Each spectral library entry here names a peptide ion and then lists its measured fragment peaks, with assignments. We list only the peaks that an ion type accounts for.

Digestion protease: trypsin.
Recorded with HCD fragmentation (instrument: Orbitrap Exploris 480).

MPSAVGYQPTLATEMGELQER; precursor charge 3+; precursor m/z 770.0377
136.075	743 immonium Y
175.118	999 y1
432.220	183 y3
545.306	220 y4
706.332	227 b7
731.365	693 y6
834.381	524 b8
862.408	565 y7
991.464	248 y8
1092.503	314 y9
1146.526	188 y10-NH3
1163.535	336 y10
1198.613	183 b12-H2O
Estimated confidence: secure